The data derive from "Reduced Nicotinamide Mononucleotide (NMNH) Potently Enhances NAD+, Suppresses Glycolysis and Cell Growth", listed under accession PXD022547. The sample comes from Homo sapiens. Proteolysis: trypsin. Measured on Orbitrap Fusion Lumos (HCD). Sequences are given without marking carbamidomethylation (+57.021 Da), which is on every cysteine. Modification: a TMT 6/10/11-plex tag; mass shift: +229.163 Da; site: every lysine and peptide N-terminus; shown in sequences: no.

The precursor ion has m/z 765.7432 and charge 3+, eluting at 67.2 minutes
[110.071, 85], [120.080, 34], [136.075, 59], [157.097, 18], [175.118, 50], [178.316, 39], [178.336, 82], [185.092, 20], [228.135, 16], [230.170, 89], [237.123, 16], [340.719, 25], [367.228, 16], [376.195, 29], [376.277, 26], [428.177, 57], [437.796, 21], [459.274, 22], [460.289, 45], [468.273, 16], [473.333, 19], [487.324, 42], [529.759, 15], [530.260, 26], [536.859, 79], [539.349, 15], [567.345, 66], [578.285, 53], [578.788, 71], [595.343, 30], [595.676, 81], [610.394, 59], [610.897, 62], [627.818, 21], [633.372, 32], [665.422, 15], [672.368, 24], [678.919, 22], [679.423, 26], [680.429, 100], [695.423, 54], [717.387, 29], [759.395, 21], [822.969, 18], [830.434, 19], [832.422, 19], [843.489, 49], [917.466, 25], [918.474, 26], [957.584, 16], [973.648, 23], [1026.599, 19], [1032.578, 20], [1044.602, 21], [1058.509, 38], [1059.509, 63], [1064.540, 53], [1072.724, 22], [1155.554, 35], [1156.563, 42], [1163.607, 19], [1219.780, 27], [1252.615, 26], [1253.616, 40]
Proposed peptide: HTVLYISPPPEDLLDNSR, very high
Modifications: only the fixed ones; Elemental formula: C100[13C]4H164N25[15N]O32; Precursor error: -1.4 ppm; Intensity explained: 39%; Cleavages seen: 12 of 17; Species: Homo sapiens; Neutral mass: 2294.208 Da
Identified fragments: {"175.118": "y1", "376.195": "y3", "717.387": "y6", "832.422": "y7", "1058.509": "y9", "529.759": "y9++", "1155.554": "y10", "578.285": "y10++", "1252.615": "y11", "367.228": "b1", "468.273": "b2", "567.345": "b3", "680.429": "b4", "340.719": "b4++", "843.489": "b5", "539.349": "a3", "110.071": "imm H", "136.075": "imm Y", "230.170": "intact tag", "578.788": "y10++ isotope", "1156.563": "y10 isotope"}
Another precursor seems to contribute: KVTSVVFHPSQDLVFSASPDATIR [z=4] - y4 460.289, y6 672.368, y7 759.395, y8 830.434, y9 917.466, b5 973.648, y10 1064.540, y11 1163.607, b7 1219.780